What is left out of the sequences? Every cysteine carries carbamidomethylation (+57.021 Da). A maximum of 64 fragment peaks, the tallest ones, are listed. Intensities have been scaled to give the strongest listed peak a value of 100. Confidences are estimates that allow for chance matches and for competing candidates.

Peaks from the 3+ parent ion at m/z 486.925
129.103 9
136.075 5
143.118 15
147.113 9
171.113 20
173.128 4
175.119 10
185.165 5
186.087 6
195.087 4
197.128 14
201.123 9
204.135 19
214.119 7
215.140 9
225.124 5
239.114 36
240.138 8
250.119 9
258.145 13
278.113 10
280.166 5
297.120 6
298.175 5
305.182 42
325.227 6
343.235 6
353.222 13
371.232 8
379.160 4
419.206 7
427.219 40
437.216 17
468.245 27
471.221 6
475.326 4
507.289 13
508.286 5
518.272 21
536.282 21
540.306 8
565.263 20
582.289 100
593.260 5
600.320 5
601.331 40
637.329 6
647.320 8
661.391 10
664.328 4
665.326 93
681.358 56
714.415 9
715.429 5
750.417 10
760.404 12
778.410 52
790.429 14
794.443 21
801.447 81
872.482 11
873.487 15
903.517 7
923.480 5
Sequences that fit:
1. THPTVELVNYTGK | 99%
Monoisotopic mass: 1457.7514 Da
Explained intensity: 66%
Bond coverage: 10 of 12
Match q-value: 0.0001
Protein: Uncharacterized protein LOC113500911 (LOC113500911, A0A7E5WAG9)
Residues: 98-110
Protein's organism: Trichoplusia ni
Measured neutral mass: 1457.753 Da
Residues whose order the peaks leave open: T1-H2, P3-T4
Labelled peaks: [(129.103, "y1-H2O+"), (136.075, "immonium Y"), (147.113, "y1+"), (173.128, "int TV-CO"), (201.123, "int TV"), (204.135, "y2+"), (214.119, "int VN"), (239.114, "b2+"), (250.119, "int NY-CO"), (278.113, "int NY"), (280.166, "int PTV-H2O"), (298.175, "int PTV"), (305.182, "y3+"), (379.160, "int NYT"), (419.206, "b4-H2O+"), (427.219, "int PTVE"), (437.216, "b4+"), (468.245, "y4+"), (508.286, "a5+"), (518.272, "b5-H2O+"), (536.282, "b5+"), (540.306, "int PTVEL"), (565.263, "y5-NH3+"), (582.289, "y5+"), (637.329, "a6+"), (647.320, "b6-H2O+"), (664.328, "y6-NH3+"), (665.326, "b6+"), (681.358, "y6+"), (750.417, "a7+"), (760.404, "b7-H2O+"), (778.410, "b7+"), (794.443, "y7+"), (923.480, "y8+")]

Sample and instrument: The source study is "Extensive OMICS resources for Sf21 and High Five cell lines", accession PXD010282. The study covers Spodoptera frugiperda and Trichoplusia ni. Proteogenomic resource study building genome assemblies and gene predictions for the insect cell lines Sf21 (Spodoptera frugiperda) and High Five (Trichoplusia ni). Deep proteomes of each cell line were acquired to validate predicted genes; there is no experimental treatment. Recorded for this sample: strain: High Five; material: cells; extract: tryptic peptides, high pH reversed-phase prefractionated; method: MaxQuant Andromeda peak list, HCD FTMS. The proteins were cleaved with trypsin. Charge deconvolution was applied to those fragments whose charge was readable.